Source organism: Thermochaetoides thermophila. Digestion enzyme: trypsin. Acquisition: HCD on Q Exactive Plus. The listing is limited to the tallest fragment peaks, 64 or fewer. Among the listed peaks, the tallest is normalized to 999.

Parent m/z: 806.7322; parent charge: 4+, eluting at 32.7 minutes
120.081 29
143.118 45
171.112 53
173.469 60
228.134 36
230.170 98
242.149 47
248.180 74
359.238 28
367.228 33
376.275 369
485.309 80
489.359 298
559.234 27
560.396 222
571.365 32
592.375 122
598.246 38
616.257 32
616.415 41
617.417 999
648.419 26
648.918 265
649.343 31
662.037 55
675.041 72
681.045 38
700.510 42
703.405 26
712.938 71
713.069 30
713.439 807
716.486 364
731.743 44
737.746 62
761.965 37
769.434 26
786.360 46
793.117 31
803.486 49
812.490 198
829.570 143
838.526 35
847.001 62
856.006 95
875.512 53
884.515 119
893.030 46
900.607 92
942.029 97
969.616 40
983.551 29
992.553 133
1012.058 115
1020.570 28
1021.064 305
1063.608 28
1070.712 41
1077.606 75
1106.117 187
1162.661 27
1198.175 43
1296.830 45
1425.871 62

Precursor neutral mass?
Neutral mass = 4 × (m/z − 1.00728) = 3222.900 Da.

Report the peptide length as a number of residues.
Residue count: 26.

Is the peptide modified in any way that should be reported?
Yes, record a TMT 6/10/11-plex tag on the N-terminus, a TMT 6/10/11-plex tag on K2, deamidation on N14 and a TMT 6/10/11-plex tag on K26.

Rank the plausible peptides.
[+229.1629]-IK[+229.1629]PGDTLIEPTSGN[+0.9840]TGIGLALVGAIK[+229.1629] (prob. 0.98)

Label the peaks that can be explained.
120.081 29 n/a
143.118 45 GI-CO internal
171.112 53 GI internal
173.469 60 n/a
228.134 36 GIG internal
230.170 98 whole tag
242.149 47 GLA internal
248.180 74 n/a
359.238 28 n/a
367.228 33 n/a
376.275 369 y1
485.309 80 b5++
489.359 298 y2
559.234 27 PTSGN[+0.9840]T internal
560.396 222 y3
571.365 32 n/a
592.375 122 b7++
598.246 38 n/a
616.257 32 n/a
616.415 41 n/a
617.417 999 y4
648.419 26 n/a
648.918 265 b8++
649.343 31 n/a
662.037 55 n/a
675.041 72 n/a
681.045 38 n/a
700.510 42 b2
703.405 26 n/a
712.938 71 n/a
713.069 30 n/a
713.439 807 b9++
716.486 364 y5
731.743 44 n/a
737.746 62 n/a
761.965 37 b10++
769.434 26 n/a
786.360 46 n/a
793.117 31 n/a
803.486 49 b11-H2O++
812.490 198 b11++
829.570 143 y6
838.526 35 n/a
847.001 62 b12-H2O++
856.006 95 b12++
875.512 53 b13-H2O++
884.515 119 b13++
893.030 46 n/a
900.607 92 y7
942.029 97 b14++
969.616 40 b5
983.551 29 b15-H2O++
992.553 133 b15++
1012.058 115 b16-H2O++
1020.570 28 n/a
1021.064 305 b16++
1063.608 28 n/a
1070.712 41 y9
1077.606 75 b17++
1106.117 187 b18++
1162.661 27 b19++
1198.175 43 b20++
1296.830 45 b8
1425.871 62 b9

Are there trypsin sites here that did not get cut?
No.

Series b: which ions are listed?
b2, b5, b7, b8, b9, b10, b11, b12, b13, b14, b15, b16, b17, b18, b19 and b20.

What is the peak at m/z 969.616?
That's b5 at m/z 969.616, in other words the first 5 residues (IKPGD), charge 1+.